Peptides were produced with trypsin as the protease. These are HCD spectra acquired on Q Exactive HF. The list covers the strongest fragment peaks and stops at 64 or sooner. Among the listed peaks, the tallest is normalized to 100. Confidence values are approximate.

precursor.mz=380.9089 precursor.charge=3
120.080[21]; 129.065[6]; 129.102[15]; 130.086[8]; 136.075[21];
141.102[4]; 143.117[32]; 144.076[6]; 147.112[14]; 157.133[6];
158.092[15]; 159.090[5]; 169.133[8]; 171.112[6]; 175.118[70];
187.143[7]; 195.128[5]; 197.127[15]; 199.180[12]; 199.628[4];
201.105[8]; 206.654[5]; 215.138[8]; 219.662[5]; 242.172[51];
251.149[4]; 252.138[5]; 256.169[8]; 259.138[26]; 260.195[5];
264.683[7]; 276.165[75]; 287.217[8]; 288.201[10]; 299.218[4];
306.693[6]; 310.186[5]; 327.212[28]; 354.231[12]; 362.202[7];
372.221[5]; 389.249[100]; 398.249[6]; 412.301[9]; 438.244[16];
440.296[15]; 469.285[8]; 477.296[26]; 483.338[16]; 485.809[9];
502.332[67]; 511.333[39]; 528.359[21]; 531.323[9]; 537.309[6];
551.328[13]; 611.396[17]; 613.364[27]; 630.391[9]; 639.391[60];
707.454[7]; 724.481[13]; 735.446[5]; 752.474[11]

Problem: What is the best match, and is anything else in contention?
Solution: LRQLQLELK
Reliability: near certain

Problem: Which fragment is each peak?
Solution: 129.102: y_1-H2O, 130.086: y_1-NH3, 147.112: y_1, 199.628: b_3++, 256.169: b_4++, 260.195: y_2, 398.249: b_3, 483.338: a_4, 511.333: b_4, 611.396: a_5, 639.391: b_5, 724.481: a_6, 735.446: b_6-NH3, 752.474: b_6

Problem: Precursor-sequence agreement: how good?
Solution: +1.9 ppm, based on a calculated m/z of 380.9082.

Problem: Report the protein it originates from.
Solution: Coronin-2B (Coro2b, Q8BH44), residues 463 to 471.

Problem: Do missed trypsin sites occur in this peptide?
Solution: 1, after R2.